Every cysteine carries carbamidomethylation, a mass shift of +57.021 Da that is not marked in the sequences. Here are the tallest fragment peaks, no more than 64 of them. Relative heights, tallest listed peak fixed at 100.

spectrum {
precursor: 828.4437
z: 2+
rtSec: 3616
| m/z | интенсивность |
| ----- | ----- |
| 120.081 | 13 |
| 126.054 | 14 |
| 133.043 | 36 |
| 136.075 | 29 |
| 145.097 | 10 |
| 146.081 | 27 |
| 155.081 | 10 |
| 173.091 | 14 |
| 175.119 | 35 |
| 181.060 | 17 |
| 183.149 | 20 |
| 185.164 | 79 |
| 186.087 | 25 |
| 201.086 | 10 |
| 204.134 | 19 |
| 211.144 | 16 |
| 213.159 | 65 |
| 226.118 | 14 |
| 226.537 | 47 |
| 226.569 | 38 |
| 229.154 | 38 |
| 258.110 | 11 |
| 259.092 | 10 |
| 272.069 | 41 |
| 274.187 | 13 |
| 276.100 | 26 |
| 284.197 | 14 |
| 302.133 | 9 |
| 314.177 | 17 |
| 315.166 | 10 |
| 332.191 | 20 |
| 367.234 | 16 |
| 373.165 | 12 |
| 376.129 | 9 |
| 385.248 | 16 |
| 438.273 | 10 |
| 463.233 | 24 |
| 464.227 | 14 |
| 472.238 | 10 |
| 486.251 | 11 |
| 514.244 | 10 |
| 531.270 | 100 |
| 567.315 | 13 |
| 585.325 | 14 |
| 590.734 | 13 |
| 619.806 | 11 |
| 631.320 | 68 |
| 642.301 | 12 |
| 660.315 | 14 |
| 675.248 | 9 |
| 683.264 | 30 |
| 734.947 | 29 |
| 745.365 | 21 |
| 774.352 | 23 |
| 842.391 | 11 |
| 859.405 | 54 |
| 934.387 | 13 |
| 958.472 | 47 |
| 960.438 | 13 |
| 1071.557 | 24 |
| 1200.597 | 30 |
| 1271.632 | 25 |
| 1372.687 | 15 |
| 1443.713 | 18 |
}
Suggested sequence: VIATAELVNNPAMQGK - 99%
Elemental formula: C71H122N20O23S
Calculated monoisotopic mass: 1654.8712 Da
Mass error: +1.0 ppm
Intensity explained: 46%
Bonds covered: 12 of 15
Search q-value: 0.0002
Source protein: Vitamin B12-dependent ribonucleotide reductase (CBS1_01785, A0ABX5QQ49)
Organism: Fervidobacterium changbaicum
Stretches of unproven order: V1-I2, P11-A12, G15-K16
What each peak is:
a2: 185.164
y6: 631.320
b2: 213.159
y8: 859.405
y9: 958.472
y11: 1200.597
internal QG: 186.087
y12: 1271.632
y4: 463.233
y10: 1071.557
y7: 745.365
y3: 332.191
y2: 204.134
y14: 1443.713
b4-H2O: 367.234
b4: 385.248
y13: 1372.687
b3: 284.197
b6: 585.325
internal AT: 173.091
b6-H2O: 567.315
y8-NH3: 842.391
internal AE: 201.086
internal AT-H2O: 155.081
y3-NH3: 315.166
internal AT-CO: 145.097
b5-H2O: 438.273
internal TAE: 302.133

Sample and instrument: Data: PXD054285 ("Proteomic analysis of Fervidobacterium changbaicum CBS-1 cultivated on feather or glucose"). The sample was obtained from Fervidobacterium changbaicum. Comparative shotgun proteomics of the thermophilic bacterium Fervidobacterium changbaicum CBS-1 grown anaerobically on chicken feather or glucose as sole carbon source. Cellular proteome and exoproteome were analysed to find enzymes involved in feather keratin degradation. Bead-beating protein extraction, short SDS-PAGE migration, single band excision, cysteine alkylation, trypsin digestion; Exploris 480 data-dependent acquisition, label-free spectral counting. Conditions of this sample: strain: CBS-1; genome: CP026721. Proteolysis: trypsin. These spectra were measured on Orbitrap Exploris 480.